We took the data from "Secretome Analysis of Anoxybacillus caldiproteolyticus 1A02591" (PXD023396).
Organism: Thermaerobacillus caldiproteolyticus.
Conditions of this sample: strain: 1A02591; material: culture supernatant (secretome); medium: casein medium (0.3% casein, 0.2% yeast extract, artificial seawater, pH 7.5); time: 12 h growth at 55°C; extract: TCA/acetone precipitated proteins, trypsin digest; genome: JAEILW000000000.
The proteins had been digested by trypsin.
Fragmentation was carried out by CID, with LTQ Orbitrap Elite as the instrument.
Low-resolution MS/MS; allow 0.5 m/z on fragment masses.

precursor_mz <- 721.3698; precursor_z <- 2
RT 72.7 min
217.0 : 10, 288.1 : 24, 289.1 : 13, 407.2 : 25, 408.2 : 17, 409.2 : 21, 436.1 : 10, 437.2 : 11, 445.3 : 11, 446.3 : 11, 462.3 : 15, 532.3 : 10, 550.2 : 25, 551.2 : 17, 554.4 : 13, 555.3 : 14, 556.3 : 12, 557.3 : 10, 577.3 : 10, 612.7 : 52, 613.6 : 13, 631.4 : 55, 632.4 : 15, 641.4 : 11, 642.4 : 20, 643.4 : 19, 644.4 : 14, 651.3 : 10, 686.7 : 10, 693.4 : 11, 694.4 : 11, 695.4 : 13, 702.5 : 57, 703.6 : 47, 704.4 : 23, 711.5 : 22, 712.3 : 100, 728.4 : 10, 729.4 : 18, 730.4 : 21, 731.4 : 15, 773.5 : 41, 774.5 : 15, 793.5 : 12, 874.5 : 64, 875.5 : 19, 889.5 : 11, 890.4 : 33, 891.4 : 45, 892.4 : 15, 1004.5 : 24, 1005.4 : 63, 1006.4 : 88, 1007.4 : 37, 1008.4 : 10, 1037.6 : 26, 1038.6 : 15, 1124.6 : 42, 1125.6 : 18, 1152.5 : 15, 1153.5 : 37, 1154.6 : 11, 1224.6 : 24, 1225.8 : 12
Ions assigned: 445.3 y4, 631.4 y6 +GE, 702.5 y7 +A, 773.5 y8 +A, 874.5 y9 +T, 1037.6 y10 +Y, 1124.6 y11 +S, 1224.6 b12, 550.2 b5-H2O, 651.3 b6-H2O, 793.5 b8-H2O, 641.4 a6, 712.3 precursor-H2O++, 632.4 y6 iso1, 774.5 y8 iso1, 875.5 y9 iso1, 1038.6 y10 iso1, 1125.6 y11 iso1, 1225.8 b12 iso1
Top candidate: FGISYTAAGENIAK
Est. probability: 0.99
Could also be: none in contention
Modified residues: none | Formula: C65H100N16O21 | Calculated monoisotopic mass: 1440.7249 Da | Mass error: +0.1 ppm | Cleavages seen: 8 of 13 | Species: Thermaerobacillus caldiproteolyticus